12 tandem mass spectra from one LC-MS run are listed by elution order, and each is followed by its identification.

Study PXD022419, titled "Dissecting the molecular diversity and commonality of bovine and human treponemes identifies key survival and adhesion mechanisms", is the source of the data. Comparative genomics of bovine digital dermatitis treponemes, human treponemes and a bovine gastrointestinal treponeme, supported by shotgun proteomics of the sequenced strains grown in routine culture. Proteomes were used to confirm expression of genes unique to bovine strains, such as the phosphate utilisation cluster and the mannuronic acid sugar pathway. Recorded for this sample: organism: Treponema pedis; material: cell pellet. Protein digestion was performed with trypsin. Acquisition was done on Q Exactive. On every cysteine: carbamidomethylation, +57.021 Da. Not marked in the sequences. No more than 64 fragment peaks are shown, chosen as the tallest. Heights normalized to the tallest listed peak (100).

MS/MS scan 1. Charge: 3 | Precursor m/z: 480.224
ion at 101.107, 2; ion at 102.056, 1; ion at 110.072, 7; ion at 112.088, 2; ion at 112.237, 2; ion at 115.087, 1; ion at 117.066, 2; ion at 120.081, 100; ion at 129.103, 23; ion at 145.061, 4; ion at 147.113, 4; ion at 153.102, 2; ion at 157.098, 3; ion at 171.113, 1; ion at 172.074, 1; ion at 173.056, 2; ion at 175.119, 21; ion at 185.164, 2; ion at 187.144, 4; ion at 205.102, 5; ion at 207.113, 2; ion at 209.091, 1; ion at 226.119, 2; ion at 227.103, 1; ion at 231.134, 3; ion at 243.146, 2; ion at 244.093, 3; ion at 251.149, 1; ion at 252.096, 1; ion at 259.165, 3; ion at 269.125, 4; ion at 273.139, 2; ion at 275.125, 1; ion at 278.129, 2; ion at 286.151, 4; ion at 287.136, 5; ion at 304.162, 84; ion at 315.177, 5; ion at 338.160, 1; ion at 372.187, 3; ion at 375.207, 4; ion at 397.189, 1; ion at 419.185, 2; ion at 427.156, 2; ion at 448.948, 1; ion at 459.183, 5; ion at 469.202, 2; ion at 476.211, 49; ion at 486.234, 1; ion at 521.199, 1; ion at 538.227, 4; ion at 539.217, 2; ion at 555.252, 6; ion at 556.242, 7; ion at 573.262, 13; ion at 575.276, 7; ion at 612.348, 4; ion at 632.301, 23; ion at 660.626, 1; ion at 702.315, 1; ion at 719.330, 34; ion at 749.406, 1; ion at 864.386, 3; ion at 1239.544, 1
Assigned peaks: 175.119 y1 | 304.162 y2 | 419.185 y3 | 476.211 y4 | 575.276 y5 | 632.301 y6 | 719.330 y7 | 243.146 b2 | 372.187 b3 | 486.234 b4 | 573.262 b5 | 287.136 b5^2 | 864.386 b8 | 286.151 y2-18 | 459.183 y4-17 | 226.119 b2-17 | 469.202 b4-17 | 555.252 b5-18 | 556.242 b5-17 | 278.129 b5-18^2 | 702.315 b6-18 | 101.107 a1 | 117.066 internal SG-28 | 129.103 internal GV-28 | 145.061 internal SG | 157.098 internal GV | 173.056 internal GD | 244.093 internal NE | 102.056 imm. E | 112.088 imm. R-17 | 120.081 imm. F
Peptide candidates:
#1 KNENSFSGVGDER (prob. 0.99)

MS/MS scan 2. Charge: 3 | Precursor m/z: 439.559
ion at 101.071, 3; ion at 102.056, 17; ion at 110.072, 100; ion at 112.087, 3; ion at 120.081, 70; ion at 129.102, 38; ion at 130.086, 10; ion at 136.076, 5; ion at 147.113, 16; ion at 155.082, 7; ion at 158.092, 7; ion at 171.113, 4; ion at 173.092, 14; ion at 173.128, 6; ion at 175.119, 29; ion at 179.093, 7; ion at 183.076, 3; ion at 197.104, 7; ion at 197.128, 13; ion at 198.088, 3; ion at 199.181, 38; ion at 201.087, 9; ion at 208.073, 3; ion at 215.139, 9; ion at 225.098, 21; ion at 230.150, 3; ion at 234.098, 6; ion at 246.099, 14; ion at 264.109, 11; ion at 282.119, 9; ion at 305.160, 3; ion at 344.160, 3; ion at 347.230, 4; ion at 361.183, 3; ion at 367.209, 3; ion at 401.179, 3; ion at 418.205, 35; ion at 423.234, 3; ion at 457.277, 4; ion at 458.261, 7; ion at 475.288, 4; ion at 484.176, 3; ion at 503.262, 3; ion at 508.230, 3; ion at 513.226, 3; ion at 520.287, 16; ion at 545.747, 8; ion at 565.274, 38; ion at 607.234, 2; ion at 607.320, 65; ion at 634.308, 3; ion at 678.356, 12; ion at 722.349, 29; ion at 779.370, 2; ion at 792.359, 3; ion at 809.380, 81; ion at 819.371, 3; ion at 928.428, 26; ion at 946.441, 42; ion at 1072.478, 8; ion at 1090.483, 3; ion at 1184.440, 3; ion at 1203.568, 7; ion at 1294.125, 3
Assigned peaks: 175.119 y1 | 423.234 y3 | 520.287 y4 | 607.320 y5 | 722.349 y6 | 809.380 y7 | 946.441 y8 | 1090.483 y10 | 545.747 y10^2 | 1203.568 y11 | 158.092 y1-17 | 305.160 y2-17 | 503.262 y4-17 | 792.359 y7-17 | 928.428 y8-18 | 508.230 y9-18^2 | 1072.478 y10-18 | 779.370 b8-18 | 199.181 a2 | 171.113 internal IG | 197.104 internal SH-28 | 225.098 internal SH | 264.109 internal GSH-18 | 282.119 internal GSH | 110.072 imm. H | 112.087 imm. R-17 | 120.081 imm. F
Peptide candidates:
#1 IIGSHSDSPTFR (prob. 0.99)

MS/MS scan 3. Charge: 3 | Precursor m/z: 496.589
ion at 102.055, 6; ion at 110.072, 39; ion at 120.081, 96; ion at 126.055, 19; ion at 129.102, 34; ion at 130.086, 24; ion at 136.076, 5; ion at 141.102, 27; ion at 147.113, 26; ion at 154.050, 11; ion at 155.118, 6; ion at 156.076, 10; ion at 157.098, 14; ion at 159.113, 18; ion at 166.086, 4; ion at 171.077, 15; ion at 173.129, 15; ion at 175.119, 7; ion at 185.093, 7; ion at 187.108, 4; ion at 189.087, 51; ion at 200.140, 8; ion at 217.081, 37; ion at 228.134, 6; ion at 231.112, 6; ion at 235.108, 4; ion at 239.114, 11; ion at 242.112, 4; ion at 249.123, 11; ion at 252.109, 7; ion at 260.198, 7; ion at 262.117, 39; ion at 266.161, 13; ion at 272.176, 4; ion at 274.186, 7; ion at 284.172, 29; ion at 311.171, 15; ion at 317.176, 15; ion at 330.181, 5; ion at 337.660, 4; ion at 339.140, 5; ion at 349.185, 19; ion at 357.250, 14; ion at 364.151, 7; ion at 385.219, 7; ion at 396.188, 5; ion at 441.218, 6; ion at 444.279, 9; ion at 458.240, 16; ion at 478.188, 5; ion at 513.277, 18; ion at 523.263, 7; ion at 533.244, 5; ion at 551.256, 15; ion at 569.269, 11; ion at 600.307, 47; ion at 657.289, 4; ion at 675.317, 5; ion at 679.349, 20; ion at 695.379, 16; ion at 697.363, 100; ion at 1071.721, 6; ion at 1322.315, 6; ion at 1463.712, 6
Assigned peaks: 147.113 y1 | 284.172 y2 | 385.219 y3 | 513.277 y5 | 600.307 y6 | 697.363 y7 | 349.185 y7^2 | 217.081 b2 | 364.151 b3 | 478.188 b4 | 129.102 y1-18 | 130.086 y1-17 | 266.161 y2-18 | 679.349 y7-18 | 189.087 a2 | 157.098 internal PS-28 | 185.093 internal PS | 200.140 internal NL-28 | 228.134 internal NL | 239.114 internal TH | 242.112 internal PSG | 262.117 internal FN | 551.256 internal PSGATH | 102.055 imm. E | 110.072 imm. H | 120.081 imm. F
Peptide candidates:
#1 SEFNLTVPSGATHK (prob. 0.99)

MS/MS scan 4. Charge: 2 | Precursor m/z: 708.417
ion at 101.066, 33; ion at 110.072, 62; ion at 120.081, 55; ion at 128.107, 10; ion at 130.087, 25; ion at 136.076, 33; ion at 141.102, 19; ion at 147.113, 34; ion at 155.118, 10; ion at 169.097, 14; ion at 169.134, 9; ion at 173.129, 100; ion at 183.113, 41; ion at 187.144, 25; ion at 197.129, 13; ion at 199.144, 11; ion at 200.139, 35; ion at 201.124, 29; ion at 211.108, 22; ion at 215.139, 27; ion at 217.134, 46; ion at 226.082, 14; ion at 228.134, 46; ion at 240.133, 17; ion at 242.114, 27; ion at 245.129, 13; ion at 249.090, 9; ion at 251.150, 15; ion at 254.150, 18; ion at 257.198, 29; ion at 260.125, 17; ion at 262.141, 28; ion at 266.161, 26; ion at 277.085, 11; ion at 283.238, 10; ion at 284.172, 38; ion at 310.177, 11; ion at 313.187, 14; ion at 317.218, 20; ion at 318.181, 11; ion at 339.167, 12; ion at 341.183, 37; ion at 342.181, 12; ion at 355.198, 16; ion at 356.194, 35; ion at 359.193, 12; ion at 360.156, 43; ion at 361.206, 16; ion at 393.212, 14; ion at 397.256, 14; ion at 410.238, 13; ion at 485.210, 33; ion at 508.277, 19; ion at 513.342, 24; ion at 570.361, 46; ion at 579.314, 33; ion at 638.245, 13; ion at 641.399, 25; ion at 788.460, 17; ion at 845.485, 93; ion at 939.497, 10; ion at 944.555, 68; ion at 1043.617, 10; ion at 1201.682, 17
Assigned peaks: 147.113 y1 | 317.218 y3 | 513.342 y5 | 570.361 y6 | 641.399 y7 | 788.460 y8 | 845.485 y9 | 944.555 y10 | 1043.617 y11 | 1201.682 y13 | 215.139 b2 | 130.087 y1-17 | 197.129 b2-18 | 254.150 b3-18 | 355.198 b4-18 | 187.144 a2 | 242.114 internal TGT-18 | 260.125 internal TGT | 359.193 internal TGTV | 120.081 imm. F
Peptide candidates:
#1 ITGTVVGFAGPVGLK (prob. 0.99)
Probably mixed in: TVM(ox)ENFVAFVDK (2+), giving 201.124 b2 | 262.141 y2 | 361.206 y3 | 508.277 y4 | 579.314 y5 | 939.497 y8

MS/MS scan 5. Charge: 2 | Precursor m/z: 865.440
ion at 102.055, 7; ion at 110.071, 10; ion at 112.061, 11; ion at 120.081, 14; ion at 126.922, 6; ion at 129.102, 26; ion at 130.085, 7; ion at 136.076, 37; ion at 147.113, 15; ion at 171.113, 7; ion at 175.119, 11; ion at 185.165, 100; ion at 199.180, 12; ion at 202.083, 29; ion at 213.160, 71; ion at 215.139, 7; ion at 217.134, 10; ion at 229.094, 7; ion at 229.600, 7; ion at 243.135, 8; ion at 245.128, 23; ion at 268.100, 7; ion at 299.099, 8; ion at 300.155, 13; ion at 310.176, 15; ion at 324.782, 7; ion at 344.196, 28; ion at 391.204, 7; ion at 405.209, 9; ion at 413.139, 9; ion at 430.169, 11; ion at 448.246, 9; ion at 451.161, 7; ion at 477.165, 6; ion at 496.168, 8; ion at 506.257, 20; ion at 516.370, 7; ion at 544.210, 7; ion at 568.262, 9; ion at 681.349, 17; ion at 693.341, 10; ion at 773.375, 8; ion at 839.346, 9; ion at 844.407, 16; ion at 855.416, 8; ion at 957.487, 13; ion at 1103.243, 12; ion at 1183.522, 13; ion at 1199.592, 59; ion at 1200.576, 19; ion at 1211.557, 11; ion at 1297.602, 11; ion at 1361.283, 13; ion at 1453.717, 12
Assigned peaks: 147.113 y1 | 310.176 y2 | 568.262 y4 | 681.349 y5 | 844.407 y6 | 957.487 y7 | 213.160 b2 | 129.102 y1-18 | 130.085 y1-17 | 1453.717 y12-64 | 185.165 a2 | 300.155 internal IEG | 102.055 imm. E | 136.076 imm. Y
Peptide candidates:
#1 VIIEGM(ox)NLYIEEYK (prob. 0.99)

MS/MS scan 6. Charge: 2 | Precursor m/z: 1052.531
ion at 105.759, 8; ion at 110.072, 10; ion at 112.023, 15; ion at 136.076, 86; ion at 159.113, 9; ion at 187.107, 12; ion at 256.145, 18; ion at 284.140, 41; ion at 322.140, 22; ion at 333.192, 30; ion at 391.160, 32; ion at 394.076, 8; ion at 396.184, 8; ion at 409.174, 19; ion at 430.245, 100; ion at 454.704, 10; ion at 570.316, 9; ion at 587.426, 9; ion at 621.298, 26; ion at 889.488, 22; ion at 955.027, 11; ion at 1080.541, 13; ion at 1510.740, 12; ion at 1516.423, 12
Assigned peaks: 333.192 y2 | 430.245 y3 | 889.488 y7 | 570.316 y9^2 | 322.140 b3 | 409.174 b4 | 391.160 b4-18 | 159.113 internal SV-28 | 187.107 internal SV | 256.145 internal PW-28 | 284.140 internal PW | 621.298 internal PDGTHI | 110.072 imm. H | 136.076 imm. Y
Peptide candidates:
#1 TGYSVSPDGTHIAFLQPWK (prob. 0.90)

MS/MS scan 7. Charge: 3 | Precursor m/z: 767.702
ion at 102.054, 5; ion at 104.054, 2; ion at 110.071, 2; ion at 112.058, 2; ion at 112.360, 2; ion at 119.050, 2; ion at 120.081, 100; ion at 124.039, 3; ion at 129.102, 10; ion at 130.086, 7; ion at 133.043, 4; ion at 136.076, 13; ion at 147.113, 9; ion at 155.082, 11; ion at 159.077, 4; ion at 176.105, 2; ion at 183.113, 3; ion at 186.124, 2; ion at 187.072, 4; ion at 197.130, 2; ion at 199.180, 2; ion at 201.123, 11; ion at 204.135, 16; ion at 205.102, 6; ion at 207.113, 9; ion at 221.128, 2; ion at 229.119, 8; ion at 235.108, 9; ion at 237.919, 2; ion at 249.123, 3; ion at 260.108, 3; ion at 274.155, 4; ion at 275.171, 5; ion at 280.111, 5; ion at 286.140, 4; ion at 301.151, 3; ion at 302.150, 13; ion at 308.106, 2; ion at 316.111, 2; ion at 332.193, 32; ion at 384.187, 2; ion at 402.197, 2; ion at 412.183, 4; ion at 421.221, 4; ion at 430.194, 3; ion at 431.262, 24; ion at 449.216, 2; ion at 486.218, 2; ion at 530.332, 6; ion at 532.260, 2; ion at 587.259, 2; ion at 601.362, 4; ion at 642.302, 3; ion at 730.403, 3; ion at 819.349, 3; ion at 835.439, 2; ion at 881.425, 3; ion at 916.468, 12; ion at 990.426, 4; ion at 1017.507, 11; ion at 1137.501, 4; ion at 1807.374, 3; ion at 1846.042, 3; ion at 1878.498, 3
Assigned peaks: 147.113 y1 | 204.135 y2 | 275.171 y3 | 332.193 y4 | 431.262 y5 | 530.332 y6 | 601.362 y7 | 730.403 y8 | 916.468 y10 | 1017.507 y11 | 229.119 b2 | 286.140 b3 | 430.194 b5 | 990.426 b10 | 1137.501 b11 | 129.102 y1-18 | 130.086 y1-17 | 186.124 y2-18 | 421.221 y9-18^2 | 412.183 b5-18 | 201.123 a2 | 402.197 a5 | 155.082 internal PG | 159.077 internal TG | 187.072 internal EG | 221.128 internal FT-28 | 249.123 internal FT | 260.108 internal VC | 280.111 internal CF-28 | 301.151 internal GSGV | 302.150 internal FPG | 308.106 internal CF | 316.111 internal GEE | 449.216 internal FPGF | 102.054 imm. E | 120.081 imm. F | 133.043 imm. C(cam)
Peptide candidates:
#1 VEGSGVCFPGFFTGEEAVVGAGK (prob. 0.99)

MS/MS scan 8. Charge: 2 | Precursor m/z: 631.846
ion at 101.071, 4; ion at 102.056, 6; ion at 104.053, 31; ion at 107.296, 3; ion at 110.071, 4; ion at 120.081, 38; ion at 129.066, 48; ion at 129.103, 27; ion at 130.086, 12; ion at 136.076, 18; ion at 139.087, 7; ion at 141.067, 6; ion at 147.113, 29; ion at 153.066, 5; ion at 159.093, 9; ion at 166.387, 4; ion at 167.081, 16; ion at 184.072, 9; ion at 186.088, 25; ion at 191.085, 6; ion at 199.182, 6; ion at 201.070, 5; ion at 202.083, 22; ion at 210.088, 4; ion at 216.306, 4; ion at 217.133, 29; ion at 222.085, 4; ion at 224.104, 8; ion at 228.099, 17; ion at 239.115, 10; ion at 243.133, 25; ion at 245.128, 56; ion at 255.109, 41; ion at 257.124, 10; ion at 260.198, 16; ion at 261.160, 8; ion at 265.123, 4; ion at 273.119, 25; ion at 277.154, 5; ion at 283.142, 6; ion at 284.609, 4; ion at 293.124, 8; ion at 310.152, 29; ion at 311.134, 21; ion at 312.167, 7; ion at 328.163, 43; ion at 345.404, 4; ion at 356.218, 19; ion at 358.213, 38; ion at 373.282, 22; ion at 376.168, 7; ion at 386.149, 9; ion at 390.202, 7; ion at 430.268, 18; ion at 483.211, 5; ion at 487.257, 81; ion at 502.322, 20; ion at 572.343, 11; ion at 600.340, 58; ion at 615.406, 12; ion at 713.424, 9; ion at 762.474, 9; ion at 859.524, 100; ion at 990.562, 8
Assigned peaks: 147.113 y1 | 260.198 y2 | 373.282 y3 | 502.322 y4 | 615.406 y5 | 762.474 y6 | 859.524 y7 | 430.268 y7^2 | 990.562 y8 | 129.066 b2 | 186.088 b3 | 273.119 b4 | 129.103 y1-18 | 130.086 y1-17 | 255.109 b4-18 | 386.149 b5-18 | 483.211 b6-18 | 101.071 a2 | 184.072 internal GGS-18 | 202.083 internal GGS | 217.133 internal PF-28 | 243.133 internal LE | 245.128 internal PF | 261.160 internal FL | 356.218 internal LEL | 358.213 internal PFL | 376.168 internal MPF | 390.202 internal FLE | 487.257 internal PFLE | 600.340 internal PFLEL | 713.424 internal PFLELL | 102.056 imm. E | 104.053 imm. M | 120.081 imm. F
Peptide candidates:
#1 AGGSMPFLELLK (prob. 0.99)

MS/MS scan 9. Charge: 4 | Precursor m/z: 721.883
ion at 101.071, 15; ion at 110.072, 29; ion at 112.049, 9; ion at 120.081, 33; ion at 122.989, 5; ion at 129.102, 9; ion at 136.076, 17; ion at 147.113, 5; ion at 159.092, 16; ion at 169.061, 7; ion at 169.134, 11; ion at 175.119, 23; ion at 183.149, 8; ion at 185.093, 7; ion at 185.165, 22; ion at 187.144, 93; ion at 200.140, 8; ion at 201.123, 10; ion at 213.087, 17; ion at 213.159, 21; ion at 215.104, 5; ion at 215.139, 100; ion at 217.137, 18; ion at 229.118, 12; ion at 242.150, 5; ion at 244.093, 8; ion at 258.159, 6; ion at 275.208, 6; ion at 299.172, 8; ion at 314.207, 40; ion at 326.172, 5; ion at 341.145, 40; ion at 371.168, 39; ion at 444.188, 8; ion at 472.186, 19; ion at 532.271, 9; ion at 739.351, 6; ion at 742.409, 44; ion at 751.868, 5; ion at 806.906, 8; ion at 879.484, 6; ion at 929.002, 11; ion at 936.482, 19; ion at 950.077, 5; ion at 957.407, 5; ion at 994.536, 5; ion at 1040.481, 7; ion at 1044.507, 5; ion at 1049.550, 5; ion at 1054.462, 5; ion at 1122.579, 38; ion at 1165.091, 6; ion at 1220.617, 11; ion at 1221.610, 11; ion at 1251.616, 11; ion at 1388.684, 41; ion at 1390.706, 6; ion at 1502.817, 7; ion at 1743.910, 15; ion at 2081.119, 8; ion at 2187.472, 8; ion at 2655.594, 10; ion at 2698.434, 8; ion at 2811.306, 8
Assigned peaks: 175.119 y1 | 532.271 y4 | 742.409 y6 | 879.484 y7 | 936.482 y8 | 1122.579 y10 | 1251.616 y11 | 1388.684 y12 | 215.139 b2 | 314.207 b3 | 806.906 y14-17^2 | 1049.550 y18-17^2 | 1220.617 y21-18^2 | 994.536 b18-18^2 | 187.144 a2 | 185.093 internal PD-28 | 185.165 internal LV-28 | 201.123 internal ID-28 | 213.087 internal PD | 213.159 internal LV | 229.118 internal ID | 242.150 internal LQ | 244.093 internal DQ | 341.145 internal PDQ | 472.186 internal MPDQ | 101.071 imm. Q | 110.072 imm. H
Peptide candidates:
#1 TLVLMPDQMILQIHESVGHPLEIDR (prob. 0.90)

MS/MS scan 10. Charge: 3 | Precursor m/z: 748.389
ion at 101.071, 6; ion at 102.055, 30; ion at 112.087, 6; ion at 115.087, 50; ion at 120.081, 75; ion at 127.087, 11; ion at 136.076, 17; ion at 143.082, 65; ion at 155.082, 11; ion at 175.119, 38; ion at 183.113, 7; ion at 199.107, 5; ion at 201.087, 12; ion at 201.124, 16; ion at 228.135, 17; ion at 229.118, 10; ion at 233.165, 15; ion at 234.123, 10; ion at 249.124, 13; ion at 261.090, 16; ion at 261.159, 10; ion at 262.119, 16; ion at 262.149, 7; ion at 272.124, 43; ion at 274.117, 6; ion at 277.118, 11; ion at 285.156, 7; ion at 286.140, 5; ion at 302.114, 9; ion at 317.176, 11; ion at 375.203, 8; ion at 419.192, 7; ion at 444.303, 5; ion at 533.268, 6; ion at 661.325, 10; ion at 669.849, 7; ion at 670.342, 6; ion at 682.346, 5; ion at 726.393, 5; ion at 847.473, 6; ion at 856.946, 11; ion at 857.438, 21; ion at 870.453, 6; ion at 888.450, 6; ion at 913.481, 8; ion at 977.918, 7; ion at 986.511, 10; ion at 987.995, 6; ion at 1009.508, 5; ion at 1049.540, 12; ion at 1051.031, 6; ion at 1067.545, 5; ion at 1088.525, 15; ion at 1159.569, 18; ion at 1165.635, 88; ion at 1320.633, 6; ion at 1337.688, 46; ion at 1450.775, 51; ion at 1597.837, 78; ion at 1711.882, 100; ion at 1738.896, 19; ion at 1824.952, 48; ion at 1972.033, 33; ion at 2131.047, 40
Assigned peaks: 175.119 y1 | 444.303 y3 | 1165.635 y10 | 1337.688 y12 | 1450.775 y13 | 1597.837 y14 | 1711.882 y15 | 1824.952 y16 | 1972.033 y17 | 986.511 y17^2 | 1051.031 y18^2 | 143.082 b2 | 272.124 b3 | 419.192 b4 | 1049.540 y9-17 | 888.450 b8-18 | 1159.569 b11-18 | 115.087 a2 | 201.087 internal AE | 228.135 internal LN | 233.165 internal FL-28 | 234.123 internal NF-28 | 249.124 internal EF-28 | 261.159 internal FL | 262.119 internal NF | 277.118 internal EF | 286.140 internal IGD | 375.203 internal FLN | 102.055 imm. E | 112.087 imm. R-17 | 120.081 imm. F | 136.076 imm. Y
Peptide candidates:
#1 AAEFLNFIGDVYGVSSEIRR (prob. 0.99)

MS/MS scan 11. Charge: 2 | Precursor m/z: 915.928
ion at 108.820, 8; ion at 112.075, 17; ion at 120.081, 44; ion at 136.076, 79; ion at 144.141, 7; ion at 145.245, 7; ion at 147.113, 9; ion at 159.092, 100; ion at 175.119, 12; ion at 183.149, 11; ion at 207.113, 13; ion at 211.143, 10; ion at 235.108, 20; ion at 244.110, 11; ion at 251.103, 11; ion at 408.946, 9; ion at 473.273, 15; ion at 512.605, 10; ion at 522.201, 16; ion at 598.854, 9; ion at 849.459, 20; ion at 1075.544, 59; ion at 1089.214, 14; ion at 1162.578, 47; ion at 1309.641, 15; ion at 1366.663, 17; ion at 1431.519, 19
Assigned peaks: 175.119 y1 | 473.273 y4 | 849.459 y7 | 1075.544 y9 | 1162.578 y10 | 1309.641 y11 | 1366.663 y12 | 522.201 b4 | 251.103 a2 | 207.113 internal FS-28 | 235.108 internal FS | 120.081 imm. F | 136.076 imm. Y | 159.092 imm. W
Peptide candidates:
#1 DYWGFSPETQFLANR (prob. 0.90)

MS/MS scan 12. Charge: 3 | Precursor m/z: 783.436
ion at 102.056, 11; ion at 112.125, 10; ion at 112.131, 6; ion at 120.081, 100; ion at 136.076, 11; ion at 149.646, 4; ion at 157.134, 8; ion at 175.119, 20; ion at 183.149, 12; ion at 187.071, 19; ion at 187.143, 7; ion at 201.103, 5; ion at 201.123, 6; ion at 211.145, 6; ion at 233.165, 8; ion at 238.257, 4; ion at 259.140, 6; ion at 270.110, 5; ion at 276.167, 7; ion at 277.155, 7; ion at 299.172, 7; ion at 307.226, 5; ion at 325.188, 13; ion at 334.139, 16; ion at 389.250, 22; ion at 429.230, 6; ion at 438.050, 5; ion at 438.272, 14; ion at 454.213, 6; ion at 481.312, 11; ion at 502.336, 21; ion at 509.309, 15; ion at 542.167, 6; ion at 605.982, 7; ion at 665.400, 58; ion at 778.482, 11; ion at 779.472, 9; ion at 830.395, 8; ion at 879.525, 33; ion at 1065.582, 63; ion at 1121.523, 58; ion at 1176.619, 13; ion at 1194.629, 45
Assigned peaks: 175.119 y1 | 276.167 y2 | 389.250 y3 | 502.336 y4 | 665.400 y5 | 778.482 y6 | 879.525 y7 | 1065.582 y9 | 1194.629 y10 | 509.309 b6 | 259.140 y2-17 | 1176.619 y10-18 | 157.134 a2 | 481.312 a6 | 183.149 internal PI-28 | 187.071 internal EG | 201.123 internal SI | 211.145 internal PI | 277.155 internal LY | 299.172 internal GGIA | 325.188 internal PIGG | 438.272 internal PIGGI | 102.056 imm. E | 120.081 imm. F | 136.076 imm. Y
Peptide candidates:
#1 LAPIGGIAFNSIEGETLYIITR (prob. 0.90)